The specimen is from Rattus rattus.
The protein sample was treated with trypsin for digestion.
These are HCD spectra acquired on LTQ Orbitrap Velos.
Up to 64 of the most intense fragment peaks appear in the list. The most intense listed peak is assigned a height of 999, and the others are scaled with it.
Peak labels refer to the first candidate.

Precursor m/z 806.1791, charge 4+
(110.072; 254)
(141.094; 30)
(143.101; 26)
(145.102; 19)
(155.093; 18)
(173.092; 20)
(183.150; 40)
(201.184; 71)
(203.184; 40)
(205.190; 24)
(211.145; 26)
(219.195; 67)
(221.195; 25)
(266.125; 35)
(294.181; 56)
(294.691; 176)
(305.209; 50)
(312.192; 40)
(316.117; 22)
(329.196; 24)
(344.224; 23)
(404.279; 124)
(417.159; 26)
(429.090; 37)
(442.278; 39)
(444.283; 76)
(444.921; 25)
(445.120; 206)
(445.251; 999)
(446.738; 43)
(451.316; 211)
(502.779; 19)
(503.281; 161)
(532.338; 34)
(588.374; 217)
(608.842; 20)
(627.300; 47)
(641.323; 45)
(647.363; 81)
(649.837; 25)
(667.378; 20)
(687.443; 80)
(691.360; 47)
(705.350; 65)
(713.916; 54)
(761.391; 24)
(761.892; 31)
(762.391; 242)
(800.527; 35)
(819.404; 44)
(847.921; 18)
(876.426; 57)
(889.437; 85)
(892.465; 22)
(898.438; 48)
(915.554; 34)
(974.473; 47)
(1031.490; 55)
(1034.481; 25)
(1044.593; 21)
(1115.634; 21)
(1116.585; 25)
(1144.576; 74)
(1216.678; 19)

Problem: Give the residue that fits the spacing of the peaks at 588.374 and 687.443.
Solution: Difference 99.069, in line with valine (V) (residue mass 99.068).

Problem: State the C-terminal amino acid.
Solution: The residue is lysine (K).

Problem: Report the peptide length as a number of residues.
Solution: Length: 24 residues.

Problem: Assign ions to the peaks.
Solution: {"451.32": "y(1) +K[iTRAQ8plex]", "588.37": "y(2) +H", "294.69": "y(2)^2", "687.44": "y(3) +V", "344.22": "y(3)^2", "800.53": "y(4) +I", "915.55": "y(5) +D", "1044.59": "y(6) +E", "1115.63": "y(7) +A", "1216.68": "y(8) +T", "608.84": "y(8)^2", "713.92": "y(10)^2 +PL", "404.28": "b(1) +[iTRAQ8plex]-V", "532.34": "b(2) +Q", "647.36": "b(3) +D", "762.39": "b(4) +D", "974.47": "b(6) +PD", "1031.49": "b(7) +G", "1144.58": "b(8) +L", "641.32": "b(9)^2 +H", "705.35": "b(10)^2 +Q", "761.89": "b(11)^2 +L", "819.40": "b(12)^2 +D", "847.92": "b(13)^2 +G", "898.44": "b(14)^2 +T", "889.44": "b(14)-H2O^2", "1116.59": "a(8)", "173.09": "TA internal", "183.15": "PL-CO internal", "211.15": "PL internal", "266.13": "HQ internal", "294.18": "TPL-H2O internal", "312.19": "TPL internal", "316.12": "AED internal", "417.16": "TAED internal", "627.30": "PLTAED internal", "110.07": "imm H", "305.21": "tag ion"}

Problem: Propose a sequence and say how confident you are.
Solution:
  [iTRAQ8plex]-VQDDPDGLHQLDGTPLTAEDIVHK[iTRAQ8plex] | 0.99

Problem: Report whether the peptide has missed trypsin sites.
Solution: None were missed.

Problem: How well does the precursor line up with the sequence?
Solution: Theoretical m/z = 806.1779, thus error = +1.5 ppm.

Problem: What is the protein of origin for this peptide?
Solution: Secretogranin-3 (Scg3, P47868, Rattus norvegicus), residues 134 to 157.